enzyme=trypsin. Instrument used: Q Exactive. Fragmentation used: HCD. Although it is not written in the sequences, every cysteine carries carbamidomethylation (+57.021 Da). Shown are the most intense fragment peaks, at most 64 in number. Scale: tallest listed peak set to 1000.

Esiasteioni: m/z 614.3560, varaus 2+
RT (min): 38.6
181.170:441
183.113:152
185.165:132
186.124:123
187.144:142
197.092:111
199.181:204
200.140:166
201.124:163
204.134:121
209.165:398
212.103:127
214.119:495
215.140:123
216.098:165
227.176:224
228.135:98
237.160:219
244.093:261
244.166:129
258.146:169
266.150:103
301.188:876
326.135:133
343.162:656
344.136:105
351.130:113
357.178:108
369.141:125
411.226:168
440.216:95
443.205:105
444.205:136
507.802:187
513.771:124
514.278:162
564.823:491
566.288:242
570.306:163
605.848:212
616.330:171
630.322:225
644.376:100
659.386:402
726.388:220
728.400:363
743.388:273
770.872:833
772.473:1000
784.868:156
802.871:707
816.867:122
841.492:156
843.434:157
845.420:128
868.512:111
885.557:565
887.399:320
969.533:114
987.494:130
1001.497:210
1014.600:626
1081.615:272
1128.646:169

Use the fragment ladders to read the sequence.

Precursor m/z 614.3560 at 2+ works out to 1226.697 Da neutral mass.

From the C-terminus, the y series, with water plus one proton (19.018) as its origin:
y 659.386: +640.368 = a gap (residues unknown)
y 772.473: +113.087 = L/I
y 885.557: +113.084 = L/I
y 1014.600: +129.043 = E
y 1128.646: +114.046 = N
Spacing between the final y ion and MH+: 99.06 = V

b-ion ladder, read starting at the N-terminus, from a single proton (1.007):
b2 214.119: +213.112 = possibly G + R, or N + V
b3 343.162: +129.043 = E
b 1081.615: +738.453 = a gap (residues unknown)
Beyond the last b ion, up to the whole peptide (MH+, less water): 128.08 = K

b 1081.615 plus y 659.386 differs from the neutral mass plus two protons by 512.29 = a gap (residues unknown)

The steps fix VNELL<gap 512.29>K, where a mass stands for residues that they leave open. I and L are not distinguished.

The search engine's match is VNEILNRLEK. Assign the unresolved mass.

- NRLE: calculated 512.271, observed 512.29
Whole peptide: calculated 1226.698 Da, measured 1226.697.

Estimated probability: 99%
Marked peaks: 659.386 = y5 | 772.473 = y6 | 885.557 = y7 | 1014.600 = y8 | 507.802 = y8^2 | 1128.646 = y9 | 564.823 = y9^2 | 214.119 = b2 | 343.162 = b3 | 1081.615 = b9 | 258.146 = y2-H2O | 197.092 = b2-NH3 | 326.135 = b3-NH3 | 186.124 = a2 | 605.848 = precursor-NH3^2 | 357.178 = int(NEI)